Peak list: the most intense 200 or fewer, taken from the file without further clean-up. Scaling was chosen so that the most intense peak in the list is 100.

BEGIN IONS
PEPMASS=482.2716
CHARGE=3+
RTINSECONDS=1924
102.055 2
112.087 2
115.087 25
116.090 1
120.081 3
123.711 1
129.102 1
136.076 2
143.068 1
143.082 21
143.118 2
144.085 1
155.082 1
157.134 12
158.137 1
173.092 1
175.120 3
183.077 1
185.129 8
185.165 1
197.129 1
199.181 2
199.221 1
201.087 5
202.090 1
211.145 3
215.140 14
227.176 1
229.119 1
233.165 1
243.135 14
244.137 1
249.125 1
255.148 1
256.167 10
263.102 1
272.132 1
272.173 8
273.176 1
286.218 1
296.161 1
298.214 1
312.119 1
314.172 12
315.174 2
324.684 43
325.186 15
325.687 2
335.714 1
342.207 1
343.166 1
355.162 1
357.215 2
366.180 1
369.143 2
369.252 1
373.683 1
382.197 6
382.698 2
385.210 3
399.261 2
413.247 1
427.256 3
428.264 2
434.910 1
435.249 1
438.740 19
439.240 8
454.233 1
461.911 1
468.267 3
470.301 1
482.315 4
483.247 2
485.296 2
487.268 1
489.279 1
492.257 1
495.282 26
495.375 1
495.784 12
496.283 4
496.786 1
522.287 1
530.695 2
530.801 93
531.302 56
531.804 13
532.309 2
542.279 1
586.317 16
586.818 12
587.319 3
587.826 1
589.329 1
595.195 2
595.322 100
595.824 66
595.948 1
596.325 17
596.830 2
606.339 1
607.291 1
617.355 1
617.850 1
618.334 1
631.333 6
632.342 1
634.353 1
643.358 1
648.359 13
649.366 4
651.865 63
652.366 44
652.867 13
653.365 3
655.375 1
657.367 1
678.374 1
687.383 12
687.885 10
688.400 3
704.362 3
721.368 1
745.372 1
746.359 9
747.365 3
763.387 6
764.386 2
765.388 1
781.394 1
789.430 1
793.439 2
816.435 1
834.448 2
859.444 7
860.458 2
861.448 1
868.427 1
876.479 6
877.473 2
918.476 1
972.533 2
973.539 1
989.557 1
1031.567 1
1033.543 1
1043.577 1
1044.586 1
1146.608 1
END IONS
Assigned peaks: imm. E (102.055) | imm. R-NH3 (112.087) | a2 (115.087) | a2 M+1 (116.090) | imm. Y (136.076) | b2 (143.082) | b2 M+1 (144.085) | int. AL-CO (157.134) | int. AL-CO M+1 (158.137) | int. EA-CO (173.092) | y1 (175.120) | int. EA-H2O (183.077) | int. AL (185.129) | int. LL-CO (199.181) | int. EA (201.087) | int. EA M+1 (202.090) | int. LE-CO (215.140) | int. LL (227.176) | int. LD (229.119) | int. LE (243.135) | int. LE M+1 (244.137) | y2-NH3 (255.148) | b3 (256.167) | y2 (272.173) | y2 M+1 (273.176) | int. ALE-H2O (296.161) | int. ALL (298.214) | int. ALE (314.172) | int. ALE M+1 (315.174) | y5++ (324.684) | y5++ M+1 (325.186) | y5++ M+2 (325.687) | int. LLD (342.207) | a4 (357.215) | y6-NH3++ (373.683) | y6++ (382.197) | y6++ M+1 (382.698) | b4 (385.210) | int. LEAL (427.256) | y11+++ (434.910) | y11+++ M+1 (435.249) | y7++ (438.740) | y7++ M+1 (439.240) | y4-NH3 (468.267) | y4 (485.296) | y8++ (495.282) | y8++ M+1 (495.784) | y8++ M+2 (496.283) | y8++ M+3 (496.786) | y9-NH3++ (522.287) | y9++ (530.801) | y9++ M+1 (531.302) | y9++ M+2 (531.804) | y9++ M+3 (532.309) | y10-H2O++ (586.317) | y10-H2O++ M+1 (586.818) | y10-H2O++ M+2 (587.319) | y10-H2O++ M+3 (587.826) | y10++ (595.322) | y10++ M+1 (595.824) | y10++ M+2 (596.325) | y10++ M+3 (596.830) | y5-NH3 (631.333) | y5-NH3 M+1 (632.342) | y11-NH3++ (643.358) | y5 (648.359) | y5 M+1 (649.366) | y11++ (651.865) | y11++ M+1 (652.366) | y11++ M+2 (652.867) | y11++ M+3 (653.365) | y12-H2O++ (678.374) | y12++ (687.383) | y12++ M+1 (687.885) | y6-H2O (745.372) | y6-NH3 (746.359) | y6-NH3 M+1 (747.365) | y6 (763.387) | y6 M+1 (764.386) | y6 M+2 (765.388) | y7-NH3 (859.444) | y7 (876.479) | y8-NH3 (972.533) | y8-NH3 M+1 (973.539) | y8 (989.557) | y9-NH3 (1043.577) | y9-NH3 M+1 (1044.586)
Possible sequences:
1) AALEALLDYGRPR | almost certain
Molecular formula: C64H105N19O19
Calculated monoisotopic mass: 1443.7834 Da
From protein: Bifunctional protein PyrR (pyrR, Q72CA0)
Position in protein: 113-125
Observed mass: 1443.793 Da
Order not fixed by the main ion series: G10-R11

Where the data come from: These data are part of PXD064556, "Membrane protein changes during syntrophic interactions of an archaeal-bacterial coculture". The study covers Nitratidesulfovibrio vulgaris str. Hildenborough and Methanococcus maripaludis S2. The sample: material: whole cells; medium: CCMA medium, anaerobic, 37 °C; time: stationary phase. Protein cleavage by trypsin. Data were collected with HCD fragmentation on Orbitrap Exploris 480.